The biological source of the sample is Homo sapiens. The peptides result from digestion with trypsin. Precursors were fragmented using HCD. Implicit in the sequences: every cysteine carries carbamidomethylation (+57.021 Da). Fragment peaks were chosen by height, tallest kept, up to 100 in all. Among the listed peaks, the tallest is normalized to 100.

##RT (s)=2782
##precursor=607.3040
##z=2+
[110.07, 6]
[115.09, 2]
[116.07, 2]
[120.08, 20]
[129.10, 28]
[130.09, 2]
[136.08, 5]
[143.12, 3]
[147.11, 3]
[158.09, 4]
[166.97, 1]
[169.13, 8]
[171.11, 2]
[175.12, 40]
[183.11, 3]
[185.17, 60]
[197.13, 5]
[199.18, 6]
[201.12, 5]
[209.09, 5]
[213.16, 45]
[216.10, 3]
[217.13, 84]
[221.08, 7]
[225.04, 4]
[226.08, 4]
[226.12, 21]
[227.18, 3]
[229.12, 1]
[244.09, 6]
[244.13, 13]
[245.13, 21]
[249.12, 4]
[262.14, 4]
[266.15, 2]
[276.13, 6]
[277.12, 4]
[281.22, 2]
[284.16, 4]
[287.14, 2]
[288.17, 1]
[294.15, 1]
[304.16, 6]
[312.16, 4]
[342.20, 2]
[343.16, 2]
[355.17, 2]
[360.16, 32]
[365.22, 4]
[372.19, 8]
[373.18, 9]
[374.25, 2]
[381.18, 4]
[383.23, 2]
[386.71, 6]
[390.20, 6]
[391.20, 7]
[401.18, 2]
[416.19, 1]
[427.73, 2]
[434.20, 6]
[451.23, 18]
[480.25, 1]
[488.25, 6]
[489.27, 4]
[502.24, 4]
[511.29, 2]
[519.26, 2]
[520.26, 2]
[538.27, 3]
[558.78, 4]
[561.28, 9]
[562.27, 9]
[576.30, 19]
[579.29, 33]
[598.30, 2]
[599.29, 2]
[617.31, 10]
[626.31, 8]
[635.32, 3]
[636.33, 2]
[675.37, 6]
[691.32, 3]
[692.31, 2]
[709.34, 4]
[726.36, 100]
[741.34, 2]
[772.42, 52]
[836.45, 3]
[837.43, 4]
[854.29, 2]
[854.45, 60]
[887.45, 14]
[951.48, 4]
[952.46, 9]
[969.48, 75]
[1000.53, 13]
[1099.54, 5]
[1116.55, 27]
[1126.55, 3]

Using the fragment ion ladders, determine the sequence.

The precursor has m/z 607.3040 and charge 2+, which gives a neutral mass of 1212.593 Da.

y series, read from the C-terminus, starting from water plus a proton (19.018):
y1 175.12: +156.10 = R
y2 304.16: +129.04 = E
y3 451.23: +147.07 = F
y4 579.29: +128.06 = Q
y5 726.36: +147.07 = F
y6 854.45: +128.09 = K
y7 969.48: +115.03 = D
y8 1116.55: +147.07 = F
Going from the last y ion to the whole peptide (MH+): 97.05 = P

The b series is read from the N-terminus and starts from a proton (1.007):
b2 245.13: +244.12 = tentatively F + P, or L/I + M, order unknown
b3 360.16: +115.03 = D
b4 488.25: +128.09 = K
b5 635.32: +147.07 = F

For the matched peptide, PFDKFQFER, the calculated mass is 1212.593 Da.

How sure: confident, 99%
Fragment ions: [(120.08, "imm. F"), (158.09, "y1-NH3"), (175.12, "y1"), (217.13, "a2"), (244.13, "int. DK"), (245.13, "b2"), (249.12, "int. FE-CO"), (276.13, "int. FQ"), (277.12, "int. FE"), (287.14, "y2-NH3"), (304.16, "y2"), (355.17, "y5-NH3++"), (360.16, "b3"), (391.20, "int. FDK"), (427.73, "y6++"), (434.20, "y3-NH3"), (451.23, "y3"), (488.25, "b4"), (519.26, "int. DKFQ"), (538.27, "int. FDKF"), (558.78, "y8++"), (561.28, "y4-H2O"), (579.29, "y4"), (598.30, "prec-H2O++"), (617.31, "b5-H2O"), (635.32, "b5"), (709.34, "y5-NH3"), (726.36, "y5"), (837.43, "y6-NH3"), (854.45, "y6"), (951.48, "y7-H2O"), (952.46, "y7-NH3"), (969.48, "y7"), (1116.55, "y8")]